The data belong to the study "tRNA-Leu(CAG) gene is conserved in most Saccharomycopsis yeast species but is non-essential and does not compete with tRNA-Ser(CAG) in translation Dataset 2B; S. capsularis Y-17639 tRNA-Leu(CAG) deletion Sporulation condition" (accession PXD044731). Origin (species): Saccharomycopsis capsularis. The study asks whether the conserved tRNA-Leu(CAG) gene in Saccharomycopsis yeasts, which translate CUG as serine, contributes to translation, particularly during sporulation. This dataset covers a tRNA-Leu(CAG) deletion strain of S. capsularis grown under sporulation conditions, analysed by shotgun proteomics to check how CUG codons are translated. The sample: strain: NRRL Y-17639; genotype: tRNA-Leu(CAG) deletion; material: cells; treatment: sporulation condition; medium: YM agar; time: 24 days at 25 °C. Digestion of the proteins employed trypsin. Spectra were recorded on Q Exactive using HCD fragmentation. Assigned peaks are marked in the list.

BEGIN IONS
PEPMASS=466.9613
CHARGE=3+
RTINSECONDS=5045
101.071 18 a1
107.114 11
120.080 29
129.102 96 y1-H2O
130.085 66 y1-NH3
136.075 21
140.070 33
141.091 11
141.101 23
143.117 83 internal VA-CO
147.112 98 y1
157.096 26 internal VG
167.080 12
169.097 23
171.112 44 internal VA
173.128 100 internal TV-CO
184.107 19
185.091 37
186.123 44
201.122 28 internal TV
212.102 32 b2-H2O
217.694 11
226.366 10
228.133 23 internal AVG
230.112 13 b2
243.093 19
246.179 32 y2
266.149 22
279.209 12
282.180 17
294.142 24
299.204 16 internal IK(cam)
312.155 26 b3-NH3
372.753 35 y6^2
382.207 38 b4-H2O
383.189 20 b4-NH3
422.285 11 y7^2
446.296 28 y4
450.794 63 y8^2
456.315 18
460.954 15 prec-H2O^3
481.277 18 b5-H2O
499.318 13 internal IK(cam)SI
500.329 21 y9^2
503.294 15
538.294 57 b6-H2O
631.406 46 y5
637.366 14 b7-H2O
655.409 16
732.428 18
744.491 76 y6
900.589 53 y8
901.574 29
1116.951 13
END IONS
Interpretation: QTVAVGVIK(cam)SIVK - strong
Mass error: +1.0 ppm
Intensity explained: 71%
Bonds covered: 9 of 12
From protein: Elongation factor 1-alpha (DASC09_009800, A0AAV5QFD5)
Neutral mass: 1397.862 Da
Residues the ladder does not order: Q1-T2, V3-A4, S10-I11